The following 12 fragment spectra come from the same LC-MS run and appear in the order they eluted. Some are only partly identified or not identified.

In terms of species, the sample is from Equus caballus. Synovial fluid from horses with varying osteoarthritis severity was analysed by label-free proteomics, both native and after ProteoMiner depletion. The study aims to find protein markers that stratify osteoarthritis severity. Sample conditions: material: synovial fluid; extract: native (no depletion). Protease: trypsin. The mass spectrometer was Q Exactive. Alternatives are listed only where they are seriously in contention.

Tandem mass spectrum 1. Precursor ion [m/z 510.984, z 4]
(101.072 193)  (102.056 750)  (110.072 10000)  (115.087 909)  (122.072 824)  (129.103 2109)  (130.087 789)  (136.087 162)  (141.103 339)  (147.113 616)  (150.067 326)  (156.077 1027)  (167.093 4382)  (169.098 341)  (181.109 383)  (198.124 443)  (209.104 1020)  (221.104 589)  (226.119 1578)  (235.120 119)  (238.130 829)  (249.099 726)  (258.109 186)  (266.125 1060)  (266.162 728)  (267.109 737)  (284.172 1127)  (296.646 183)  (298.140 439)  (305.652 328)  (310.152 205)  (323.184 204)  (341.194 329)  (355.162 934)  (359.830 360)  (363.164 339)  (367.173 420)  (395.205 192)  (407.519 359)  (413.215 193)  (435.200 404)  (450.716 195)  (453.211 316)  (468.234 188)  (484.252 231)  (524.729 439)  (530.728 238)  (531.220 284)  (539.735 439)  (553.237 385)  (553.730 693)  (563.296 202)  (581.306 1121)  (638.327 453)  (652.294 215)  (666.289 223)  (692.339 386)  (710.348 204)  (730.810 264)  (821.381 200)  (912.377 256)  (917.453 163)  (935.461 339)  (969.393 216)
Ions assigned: 110.072 is immonium H, 129.103 is y1-H2O, 226.119 is int. PQ, 284.172 is y2, 581.306 is y5, 209.104 is b2, 355.162 is int. PQE, 130.087 is y1-NH3, 102.056 is immonium E, 267.109 is int. EH, 266.162 is y2-H2O, 249.099 is int. EH-H2O, 553.730 is b9^2+, 147.113 is y1, 198.124 is int. PQ-CO, 298.140 is int. EPA, 435.200 is int. PAEH, 692.339 is y6-H2O, 181.109 is a2, 169.098 is int. PA, 141.103 is int. PA-CO, 935.461 is y8, 730.810 is b12^2+, 484.252 is y4, 666.289 is b11^2+, 969.393 is b8, 652.294 is int. PQEPAE, 310.152 is b3, 710.348 is y6, 563.296 is y5-H2O, 821.381 is y7-NH3, 101.072 is immonium Q, 413.215 is y3, 395.205 is y3-H2O, 468.234 is y8^2+, 258.109 is int. QE, 917.453 is y8-H2O, 235.120 is int. HP
Proposed sequence: HATK(cm)DDNEHPQEPAEHK [likely, 70%]
Neutral mass: 2039.907 Da

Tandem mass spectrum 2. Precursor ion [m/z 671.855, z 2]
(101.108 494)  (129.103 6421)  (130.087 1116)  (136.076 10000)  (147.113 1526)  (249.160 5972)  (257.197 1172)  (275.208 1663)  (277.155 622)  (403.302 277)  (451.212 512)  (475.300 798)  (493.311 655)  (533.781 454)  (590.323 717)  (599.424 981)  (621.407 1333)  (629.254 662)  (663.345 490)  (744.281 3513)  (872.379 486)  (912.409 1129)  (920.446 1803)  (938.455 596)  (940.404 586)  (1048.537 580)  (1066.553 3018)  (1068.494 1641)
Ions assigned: 136.076 is immonium Y, 129.103 is y1-H2O, 249.160 is a2, 744.281 is b7, 1066.553 is y10, 275.208 is y2, 1068.494 is b10, 147.113 is y1, 257.197 is y2-H2O, 912.409 is a9, 130.087 is y1-NH3, 599.424 is y5, 590.323 is y11^2+, 629.254 is b6, 277.155 is b2, 940.404 is b9, 1048.537 is y10-H2O, 101.108 is immonium K, 663.345 is precursor-NH3^2+, 533.781 is y10^2+, 403.302 is y3
Proposed sequence: YLGGTDDPVKKK and a sodium ion in place of a proton (+21.982 Da), position not fixed by the fragments [probable, 90%]
Neutral mass: 1341.695 Da

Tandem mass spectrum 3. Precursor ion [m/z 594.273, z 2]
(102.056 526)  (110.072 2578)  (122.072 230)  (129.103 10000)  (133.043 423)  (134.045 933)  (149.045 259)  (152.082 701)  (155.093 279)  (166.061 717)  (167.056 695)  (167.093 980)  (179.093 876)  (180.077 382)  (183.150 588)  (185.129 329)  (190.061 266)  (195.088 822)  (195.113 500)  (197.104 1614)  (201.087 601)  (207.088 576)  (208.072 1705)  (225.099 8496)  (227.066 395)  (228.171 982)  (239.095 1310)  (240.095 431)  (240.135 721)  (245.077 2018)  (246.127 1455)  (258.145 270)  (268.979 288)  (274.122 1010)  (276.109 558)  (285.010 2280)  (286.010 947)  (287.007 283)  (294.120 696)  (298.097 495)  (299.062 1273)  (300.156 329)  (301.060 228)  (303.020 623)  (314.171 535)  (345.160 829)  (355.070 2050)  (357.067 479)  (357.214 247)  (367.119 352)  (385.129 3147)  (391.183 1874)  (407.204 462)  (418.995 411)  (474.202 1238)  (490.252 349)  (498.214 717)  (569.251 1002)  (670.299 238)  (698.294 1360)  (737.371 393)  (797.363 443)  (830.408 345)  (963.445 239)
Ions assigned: 225.099 is b2, 385.129 is b3, 110.072 is immonium H, 245.077 is y2-H2O, 391.183 is y3, 197.104 is a2, 698.294 is b6, 474.202 is int. C(cam)IAE, 569.251 is b5, 134.045 is y1, 345.160 is int. C(cam)IA, 498.214 is b4, 207.088 is b2-H2O, 314.171 is int. IAE, 102.056 is immonium E, 797.363 is b7, 133.043 is immonium C(cam), 367.119 is b3-H2O, 490.252 is y4, 300.156 is int. AEV, 357.214 is int. EVK, 963.445 is y8, 670.299 is a6
Proposed sequence: SHC(cam)IAEVKED [confident, 99%]
Molecular formula: C48H78N14O19S
From protein: Albumin (ALB, P35747)
Neutral mass: 1186.531 Da
Termini: one end was not made by the enzyme

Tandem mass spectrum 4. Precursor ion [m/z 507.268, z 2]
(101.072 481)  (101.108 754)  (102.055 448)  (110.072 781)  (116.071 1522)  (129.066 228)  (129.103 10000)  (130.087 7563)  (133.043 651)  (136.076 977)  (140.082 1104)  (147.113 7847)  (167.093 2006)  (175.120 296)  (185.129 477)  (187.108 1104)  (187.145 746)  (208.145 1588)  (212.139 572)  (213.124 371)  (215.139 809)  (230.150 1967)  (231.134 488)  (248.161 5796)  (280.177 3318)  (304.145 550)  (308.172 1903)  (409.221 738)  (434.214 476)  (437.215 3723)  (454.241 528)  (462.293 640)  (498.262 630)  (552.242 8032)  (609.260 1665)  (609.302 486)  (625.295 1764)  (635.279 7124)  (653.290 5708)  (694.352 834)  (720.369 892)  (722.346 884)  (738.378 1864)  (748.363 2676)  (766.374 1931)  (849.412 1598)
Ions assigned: 129.103 is y1-H2O, 552.242 is b4, 147.113 is y1, 130.087 is y1-NH3, 635.279 is b5-H2O, 248.161 is y2, 653.290 is b5, 437.215 is b3, 280.177 is a2, 748.363 is b6-H2O, 167.093 is a1, 230.150 is y2-H2O, 766.374 is b6, 308.172 is b2, 738.378 is a6, 625.295 is a5, 849.412 is b7-H2O, 215.139 is int. TL, 110.072 is immonium H, 101.108 is immonium K, 187.145 is int. TL-CO, 409.221 is a3, 462.293 is y4, 498.262 is precursor-H2O^2+, 231.134 is y2-NH3, 434.214 is b7^2+, 102.055 is immonium E
Proposed sequence: (cam)-HLEDTLTK [possible, 60%]; or H(cam)LEDTLTK [unlikely, 10%]
Neutral mass: 1012.521 Da

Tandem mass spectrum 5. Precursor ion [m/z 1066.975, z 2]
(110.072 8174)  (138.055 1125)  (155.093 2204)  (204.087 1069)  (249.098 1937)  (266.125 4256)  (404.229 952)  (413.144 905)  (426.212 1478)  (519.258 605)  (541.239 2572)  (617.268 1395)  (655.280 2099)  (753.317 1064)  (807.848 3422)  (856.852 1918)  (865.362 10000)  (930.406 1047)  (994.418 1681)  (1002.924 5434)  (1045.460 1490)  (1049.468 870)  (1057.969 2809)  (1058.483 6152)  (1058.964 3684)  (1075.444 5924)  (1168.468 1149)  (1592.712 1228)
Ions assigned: 865.362 is b15^2+, 110.072 is immonium H, 1075.444 is b9, 266.125 is b2, 807.848 is b14^2+, 1057.969 is precursor-H2O^2+, 249.098 is b2-NH3, 856.852 is b15-NH3^2+, 617.268 is b5, 404.229 is y3, 519.258 is y4
Proposed sequence: HQTVEQNTDGRNPDDWAK with a sodium ion in place of a proton (+21.982 Da); the site is not settled [possible, 40%]
Neutral mass: 2131.935 Da

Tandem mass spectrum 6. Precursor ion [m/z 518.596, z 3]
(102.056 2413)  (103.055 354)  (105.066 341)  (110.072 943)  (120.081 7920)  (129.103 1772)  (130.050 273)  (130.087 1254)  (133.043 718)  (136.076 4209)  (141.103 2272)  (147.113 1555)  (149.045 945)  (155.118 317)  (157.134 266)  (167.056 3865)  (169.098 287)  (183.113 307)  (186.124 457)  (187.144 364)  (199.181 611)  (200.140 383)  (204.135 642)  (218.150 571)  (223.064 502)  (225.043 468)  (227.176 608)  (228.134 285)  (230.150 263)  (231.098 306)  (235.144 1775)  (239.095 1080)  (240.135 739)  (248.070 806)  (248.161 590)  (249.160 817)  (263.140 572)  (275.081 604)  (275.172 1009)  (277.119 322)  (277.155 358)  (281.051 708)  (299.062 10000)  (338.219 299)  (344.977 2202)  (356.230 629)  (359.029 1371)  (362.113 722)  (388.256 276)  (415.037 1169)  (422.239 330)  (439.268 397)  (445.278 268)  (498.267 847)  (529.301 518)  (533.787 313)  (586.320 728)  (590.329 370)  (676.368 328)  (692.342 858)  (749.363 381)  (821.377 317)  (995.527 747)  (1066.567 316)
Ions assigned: 120.081 is immonium F, 102.056 is immonium E, 129.103 is y1-H2O, 147.113 is y1, 130.087 is y1-NH3, 692.342 is y6, 240.135 is b2-NH3, 586.320 is b5, 362.113 is int. SC(cam)N, 133.043 is immonium C(cam), 356.230 is b3, 218.150 is y2, 186.124 is b1, 439.268 is b4-H2O, 200.140 is y2-H2O, 821.377 is y7, 338.219 is b3-H2O, 445.278 is y4
Proposed sequence: (cam)-KAVTEFESC(cam)NLAK [likely, 65%]; or K(cam)AVTEFESC(cam)NLAK [unlikely, 10%]
Neutral mass: 1552.766 Da

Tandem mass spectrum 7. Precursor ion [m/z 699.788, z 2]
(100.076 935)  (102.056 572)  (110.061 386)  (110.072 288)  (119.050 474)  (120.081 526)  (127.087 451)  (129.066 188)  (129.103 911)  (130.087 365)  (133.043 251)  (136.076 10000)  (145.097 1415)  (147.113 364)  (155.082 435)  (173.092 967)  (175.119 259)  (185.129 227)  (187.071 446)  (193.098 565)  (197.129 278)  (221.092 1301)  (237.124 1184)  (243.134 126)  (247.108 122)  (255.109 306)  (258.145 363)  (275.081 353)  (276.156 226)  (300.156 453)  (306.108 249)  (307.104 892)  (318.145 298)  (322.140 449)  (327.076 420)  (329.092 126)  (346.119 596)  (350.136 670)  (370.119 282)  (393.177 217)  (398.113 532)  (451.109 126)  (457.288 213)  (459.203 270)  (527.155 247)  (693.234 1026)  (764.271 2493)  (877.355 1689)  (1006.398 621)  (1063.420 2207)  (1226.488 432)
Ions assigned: 136.076 is immonium Y, 764.271 is y6, 1063.420 is y9, 877.355 is y7, 145.097 is a2, 221.092 is int. YG, 693.234 is y5, 173.092 is b2, 129.103 is y1-H2O, 350.136 is int. YGE, 1006.398 is y8, 102.056 is immonium E, 193.098 is int. YG-CO, 300.156 is int. GEL, 322.140 is int. TYG, 187.071 is int. GE, 155.082 is b2-H2O, 1226.488 is y10, 130.087 is y1-NH3, 147.113 is y1, 258.145 is y2-H2O, 318.145 is b3-H2O, 133.043 is immonium C(cam), 185.129 is int. LA, 276.156 is y2, 393.177 is b4, 243.134 is int. EL, 329.092 is int. AD(-h2o)C(cam)
Proposed sequence: ATYGELAD(-h2o)C(cam)C(cam)EK [probable, 85%]
Molecular formula: C57H87N15O22S2
From protein: Albumin (ALB, P35747)
Neutral mass: 1397.561 Da

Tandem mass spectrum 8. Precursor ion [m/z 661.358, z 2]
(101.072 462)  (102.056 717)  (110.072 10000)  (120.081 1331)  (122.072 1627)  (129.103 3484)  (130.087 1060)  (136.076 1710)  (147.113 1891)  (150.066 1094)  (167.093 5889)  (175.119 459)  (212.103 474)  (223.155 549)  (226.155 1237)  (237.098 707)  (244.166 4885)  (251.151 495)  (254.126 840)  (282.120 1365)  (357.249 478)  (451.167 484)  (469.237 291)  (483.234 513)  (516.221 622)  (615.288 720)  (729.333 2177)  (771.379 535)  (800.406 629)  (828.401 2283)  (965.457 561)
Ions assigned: 110.072 is immonium H, 167.093 is a1, 244.166 is y2, 129.103 is y1-H2O, 828.401 is b7, 729.333 is b6, 147.113 is y1, 282.120 is b2, 120.081 is immonium F, 226.155 is y2-H2O, 130.087 is y1-NH3, 254.126 is a2, 615.288 is b5, 800.406 is a7, 516.221 is b4, 965.457 is b8, 223.155 is int. HL-CO, 483.234 is b8^2+, 251.151 is int. HL, 357.249 is y3
Proposed sequence: (cam)-HSSFVNVHLPK [possible, 45%]; or H(cam)SSFVNVHLPK [unlikely, 25%]
Neutral mass: 1320.701 Da

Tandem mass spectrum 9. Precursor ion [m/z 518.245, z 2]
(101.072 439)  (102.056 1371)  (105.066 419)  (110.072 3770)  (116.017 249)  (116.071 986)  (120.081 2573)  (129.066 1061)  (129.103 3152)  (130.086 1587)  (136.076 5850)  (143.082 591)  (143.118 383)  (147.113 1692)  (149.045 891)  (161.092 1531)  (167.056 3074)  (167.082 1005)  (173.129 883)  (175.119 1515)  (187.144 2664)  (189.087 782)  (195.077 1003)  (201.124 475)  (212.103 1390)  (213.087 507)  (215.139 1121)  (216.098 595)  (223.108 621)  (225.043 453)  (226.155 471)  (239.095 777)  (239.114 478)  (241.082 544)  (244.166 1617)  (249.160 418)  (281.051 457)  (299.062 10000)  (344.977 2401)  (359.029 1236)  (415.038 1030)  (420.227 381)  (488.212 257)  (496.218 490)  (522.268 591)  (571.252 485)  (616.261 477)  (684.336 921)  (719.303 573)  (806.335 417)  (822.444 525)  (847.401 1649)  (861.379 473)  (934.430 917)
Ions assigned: 136.076 is immonium Y, 129.103 is y1-H2O, 147.113 is y1, 847.401 is y6, 130.086 is y1-NH3, 161.092 is a2, 684.336 is y5, 934.430 is y7, 189.087 is b2, 571.252 is y4, 616.261 is b5, 420.227 is y3
Proposed sequence: TSYLEC(cam)IK with a sodium ion in place of a proton (+21.982 Da); the site is not settled [probable, 90%]
Neutral mass: 1034.475 Da

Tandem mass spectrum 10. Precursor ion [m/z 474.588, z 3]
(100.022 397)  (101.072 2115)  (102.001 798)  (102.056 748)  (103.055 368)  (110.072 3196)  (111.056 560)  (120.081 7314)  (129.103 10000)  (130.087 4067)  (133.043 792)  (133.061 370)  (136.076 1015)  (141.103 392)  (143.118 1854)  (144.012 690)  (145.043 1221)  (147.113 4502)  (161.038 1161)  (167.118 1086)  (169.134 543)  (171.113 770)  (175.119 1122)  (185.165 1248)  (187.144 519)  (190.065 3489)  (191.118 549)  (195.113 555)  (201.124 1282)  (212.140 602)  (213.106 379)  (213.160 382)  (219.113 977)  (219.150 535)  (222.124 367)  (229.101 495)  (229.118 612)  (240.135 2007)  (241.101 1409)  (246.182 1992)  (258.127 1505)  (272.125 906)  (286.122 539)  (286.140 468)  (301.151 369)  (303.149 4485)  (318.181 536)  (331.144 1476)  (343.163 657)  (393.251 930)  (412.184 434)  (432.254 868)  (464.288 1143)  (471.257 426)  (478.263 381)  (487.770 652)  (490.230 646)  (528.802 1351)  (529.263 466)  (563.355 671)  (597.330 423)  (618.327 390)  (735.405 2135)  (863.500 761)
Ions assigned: 129.103 is y1-H2O, 120.081 is immonium F, 147.113 is y1, 303.149 is a2, 130.087 is y1-NH3, 190.065 is a1, 735.405 is y7, 246.182 is y2, 143.118 is int. VA-CO, 331.144 is b2, 201.124 is int. VE-CO, 185.165 is int. LV-CO, 464.288 is y4, 219.113 is int. AF, 393.251 is y3, 272.125 is int. GDV, 432.254 is y8^2+, 133.043 is immonium C(cam), 171.113 is int. VA, 863.500 is y8, 102.056 is immonium E, 563.355 is y5, 343.163 is int. GDVA, 487.770 is y9-H2O^2+, 229.118 is int. VE, 191.118 is int. AF-CO, 318.181 is int. VAF, 286.140 is int. DVA, 213.160 is int. LV, 301.151 is int. KGD
Proposed sequence: (cam)-C(cam)LVEKGDVAFVK [possible, 55%]
Neutral mass: 1420.742 Da

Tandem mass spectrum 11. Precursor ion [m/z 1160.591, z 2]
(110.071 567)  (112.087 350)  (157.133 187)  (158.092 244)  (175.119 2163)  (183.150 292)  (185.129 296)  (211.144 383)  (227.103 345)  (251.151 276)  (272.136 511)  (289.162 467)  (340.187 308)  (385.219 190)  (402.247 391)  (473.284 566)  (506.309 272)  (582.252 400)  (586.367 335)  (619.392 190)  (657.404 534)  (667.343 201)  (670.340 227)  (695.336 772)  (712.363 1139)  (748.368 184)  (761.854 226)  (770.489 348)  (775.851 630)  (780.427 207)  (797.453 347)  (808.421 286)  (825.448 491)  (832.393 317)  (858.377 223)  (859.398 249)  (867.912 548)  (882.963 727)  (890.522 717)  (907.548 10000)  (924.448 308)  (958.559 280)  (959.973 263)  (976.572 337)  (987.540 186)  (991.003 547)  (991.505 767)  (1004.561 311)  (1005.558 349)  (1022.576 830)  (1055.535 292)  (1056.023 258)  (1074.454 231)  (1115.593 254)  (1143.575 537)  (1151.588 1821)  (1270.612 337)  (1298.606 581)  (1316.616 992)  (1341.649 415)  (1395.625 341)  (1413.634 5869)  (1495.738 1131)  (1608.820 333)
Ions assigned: 907.548 is y8, 1413.634 is b12, 175.119 is y1, 1151.588 is precursor-H2O^2+, 712.363 is b6, 1495.738 is y13, 1022.576 is y9, 695.336 is b6-NH3, 991.505 is y17^2+ iso1, 882.963 is y15^2+, 890.522 is y8-NH3, 775.851 is b13^2+, 1298.606 is b11, 110.071 is immonium H, 473.284 is y4, 867.912 is b15^2+, 991.003 is y17^2+, 657.404 is y6, 272.136 is y2-NH3, 825.448 is b7, 289.162 is y2, 402.247 is y3, 211.144 is b2, 112.087 is immonium R-NH3, 1005.558 is y9-NH3, 770.489 is y7, 797.453 is a7, 227.103 is int. PE, 1395.625 is b12-H2O, 1270.612 is a11, 586.367 is y5, 1608.820 is y14, 832.393 is b14^2+, 340.187 is b3, 924.448 is b16^2+, 185.129 is int. LA, 183.150 is a2, 808.421 is b7-NH3, 251.151 is int. HL, 959.973 is b17^2+, 859.398 is b15-NH3^2+, 158.092 is y1-NH3, 385.219 is y3-NH3, 157.133 is int. LA-CO, 748.368 is y13^2+
Proposed sequence: LPESERLPC(cam)SEN(deam)HLALALNR [confident, 99%]
Molecular formula: C98H162N30O33S
From protein: Albumin (ALB, P35747)
Neutral mass: 2319.167 Da

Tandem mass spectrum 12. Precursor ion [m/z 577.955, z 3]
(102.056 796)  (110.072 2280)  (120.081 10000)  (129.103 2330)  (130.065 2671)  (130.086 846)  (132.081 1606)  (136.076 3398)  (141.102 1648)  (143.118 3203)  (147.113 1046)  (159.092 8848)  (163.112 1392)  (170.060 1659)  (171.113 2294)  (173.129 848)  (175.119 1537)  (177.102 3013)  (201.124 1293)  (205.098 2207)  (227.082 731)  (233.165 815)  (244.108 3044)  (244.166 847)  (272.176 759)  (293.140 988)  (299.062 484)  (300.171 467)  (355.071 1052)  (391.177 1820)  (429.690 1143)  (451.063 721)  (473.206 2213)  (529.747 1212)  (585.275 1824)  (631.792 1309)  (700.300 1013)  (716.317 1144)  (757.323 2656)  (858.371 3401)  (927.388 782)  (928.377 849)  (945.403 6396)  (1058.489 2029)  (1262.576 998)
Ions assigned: 120.081 is immonium F, 159.092 is immonium W, 945.403 is y8, 858.371 is y7, 143.118 is a2, 244.108 is int. WG, 177.102 is int. GF-CO, 757.323 is y6, 171.113 is b2, 110.072 is immonium H, 473.206 is y8^2+, 205.098 is int. GF, 1058.489 is y9, 585.275 is y4, 391.177 is int. WGF, 175.119 is y1, 631.792 is y11^2+, 201.124 is int. LS, 529.747 is y9^2+, 716.317 is y12-NH3^2+, 429.690 is y7^2+, 700.300 is y5, 1262.576 is y11, 293.140 is y4^2+, 928.377 is y8-NH3, 173.129 is int. LS-CO, 102.056 is immonium E, 927.388 is y8-H2O, 272.176 is int. IW-CO, 300.171 is int. IW
Proposed sequence: LGIWGFLSTGDEH(cam)SR [possible, 55%]; or LGIWGFLSTGDE(cam)HSR [unlikely, 20%]
Neutral mass: 1730.843 Da